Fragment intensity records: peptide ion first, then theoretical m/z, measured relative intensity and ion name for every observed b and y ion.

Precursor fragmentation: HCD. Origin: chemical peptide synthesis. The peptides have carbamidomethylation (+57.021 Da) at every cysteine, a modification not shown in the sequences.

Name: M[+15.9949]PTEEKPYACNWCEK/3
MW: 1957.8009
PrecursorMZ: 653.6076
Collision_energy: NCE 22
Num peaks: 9
245.095 599 b2
612.257 200 b10^2+
614.250 200 y9^2+
736.308 200 y5
742.818 400 y11^2+
807.340 400 y12^2+
857.864 999 y13^2+
896.339 200 y6
906.390 599 y14^2+

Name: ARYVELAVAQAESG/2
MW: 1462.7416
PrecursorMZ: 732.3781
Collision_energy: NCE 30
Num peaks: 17
228.146 20 b2
363.151 130 y4
402.224 160 b7^2+
451.758 280 b8^2+
487.277 150 b9^2+
490.277 90 b4
491.210 80 y5
551.306 20 b10^2+
562.247 120 y6
619.320 160 b5
661.315 50 y7
732.352 779 y8
803.441 609 b7
845.436 20 y9
902.509 999 b8
973.547 549 b9
1101.605 380 b10

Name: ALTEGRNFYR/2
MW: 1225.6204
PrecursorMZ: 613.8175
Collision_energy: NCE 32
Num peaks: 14
175.119 947 y1
185.128 474 b2
286.176 165 b3
338.182 72 y2
406.712 999 y6^2+
471.233 72 y7^2+
485.251 113 y3
521.757 165 y8^2+
578.299 93 y9^2+
599.294 288 y4
628.341 103 b6
742.384 93 b7
889.453 258 b8
1052.516 515 b9